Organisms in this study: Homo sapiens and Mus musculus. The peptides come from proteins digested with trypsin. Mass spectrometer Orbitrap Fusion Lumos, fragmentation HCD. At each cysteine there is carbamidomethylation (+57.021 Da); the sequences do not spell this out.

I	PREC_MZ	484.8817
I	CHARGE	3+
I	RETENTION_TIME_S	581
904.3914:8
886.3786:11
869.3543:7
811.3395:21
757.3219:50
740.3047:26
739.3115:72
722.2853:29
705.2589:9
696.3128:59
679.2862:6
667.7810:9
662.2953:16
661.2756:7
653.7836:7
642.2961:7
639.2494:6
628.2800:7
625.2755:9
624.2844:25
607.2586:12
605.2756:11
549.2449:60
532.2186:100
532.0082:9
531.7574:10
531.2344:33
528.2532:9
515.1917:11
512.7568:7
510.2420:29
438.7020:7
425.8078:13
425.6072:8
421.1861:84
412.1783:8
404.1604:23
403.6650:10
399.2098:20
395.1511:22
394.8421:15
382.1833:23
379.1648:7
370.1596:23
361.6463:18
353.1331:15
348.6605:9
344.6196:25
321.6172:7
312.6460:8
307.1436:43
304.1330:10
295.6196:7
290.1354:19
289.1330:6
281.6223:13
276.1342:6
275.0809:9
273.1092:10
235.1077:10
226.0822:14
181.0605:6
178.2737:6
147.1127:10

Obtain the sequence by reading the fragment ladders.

Charge 3+ and m/z 484.8817 put the neutral mass of the precursor at 1451.623 Da.

y fragments, read from the C-terminus, starting with one water and one proton (19.018):
y1 147.1127: +128.0949 = K
y2 307.1436: +160.0309 = C(+57.02)
y3 421.1861: +114.0425 = N
y4 549.2449: +128.0588 = Q
y5 696.3128: +147.0679 = F
y6 811.3395: +115.0267 = D
MH+ minus the last y ion: 641.29 = unidentified residues

b ions in order from the N-terminus, measured from a proton (1.007):
b 528.2532: +527.2459 = unidentified residues
b 642.2961: +114.0429 = N
b 757.3219: +115.0258 = D
b 904.3914: +147.0695 = F

Together the steps give <gap 527.2459>NDFQNCK, with each open stretch written as its mass.

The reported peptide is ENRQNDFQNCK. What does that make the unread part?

ENRQ accounts for the 527.2459 gap (calc. 527.245).
The peptide's calculated mass is 1451.621 Da.

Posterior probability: 99%
Fragment matches:
y1	147.1127
y2	307.1436
y3	421.1861
y4	549.2449
y5	696.3128
y5++	348.6605
y6	811.3395
y9++	605.2756
y10++	662.2953
b4	528.2532
b5	642.2961
b6	757.3219
b6++	379.1648
b7	904.3914
y2-H2O	289.1330
y3-NH3	404.1604
y4-H2O	531.2344
y4-NH3	532.2186
y5-NH3	679.2862
y10-NH3++	653.7836
b2-H2O	226.0822
b3-H2O	382.1833
b4-H2O	510.2420
b5-H2O	624.2844
b5-H2O++	312.6460
b6-H2O	739.3115
b6-H2O++	370.1596
b7-H2O	886.3786
int NC	275.0809
int FQ	276.1342
int NRQ	399.2098